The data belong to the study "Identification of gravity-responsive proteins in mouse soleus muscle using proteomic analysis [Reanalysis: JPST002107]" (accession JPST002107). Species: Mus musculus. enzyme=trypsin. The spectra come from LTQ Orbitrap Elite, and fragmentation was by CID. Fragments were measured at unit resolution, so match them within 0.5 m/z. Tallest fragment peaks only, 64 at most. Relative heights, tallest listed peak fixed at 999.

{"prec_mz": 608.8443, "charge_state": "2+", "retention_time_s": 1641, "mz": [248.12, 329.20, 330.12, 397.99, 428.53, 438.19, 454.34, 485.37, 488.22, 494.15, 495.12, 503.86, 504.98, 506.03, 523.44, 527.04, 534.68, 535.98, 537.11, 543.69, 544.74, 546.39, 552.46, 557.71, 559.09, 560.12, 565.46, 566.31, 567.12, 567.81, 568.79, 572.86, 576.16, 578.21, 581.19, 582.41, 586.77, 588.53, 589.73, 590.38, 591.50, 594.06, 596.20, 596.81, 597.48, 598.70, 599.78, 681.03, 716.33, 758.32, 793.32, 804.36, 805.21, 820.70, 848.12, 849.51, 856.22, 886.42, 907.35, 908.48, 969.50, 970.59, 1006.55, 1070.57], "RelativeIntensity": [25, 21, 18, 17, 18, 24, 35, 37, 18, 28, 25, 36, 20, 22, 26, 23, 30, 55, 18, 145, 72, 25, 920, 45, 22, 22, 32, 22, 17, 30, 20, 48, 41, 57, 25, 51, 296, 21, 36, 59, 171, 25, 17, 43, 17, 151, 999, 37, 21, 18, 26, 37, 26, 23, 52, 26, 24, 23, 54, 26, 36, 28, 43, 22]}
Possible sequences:
#1 IPVNNRFQTK (confident)
Modifications: none
Chemical formula: C54H89N17O15
Explained intensity: 52%
Bonds covered: 7 of 9
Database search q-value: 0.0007
From protein: Dihydrolipoyl dehydrogenase, mitochondrial (Dld, O08749)
Location: 337-346
Protein's organism: Mus musculus
Order not shown by the fragments: N5-R6, F7-Q8
Interpreted peaks:
mz,ion
248.12,y2
523.44,y4
793.32,y6
907.35,y7
1006.55,y8
552.46,y9²⁺
969.50,b8
1070.57,b9
543.69,y9-H2O²⁺ or y9-NH3²⁺
599.78,parent-H2O²⁺
908.48,y7 iso1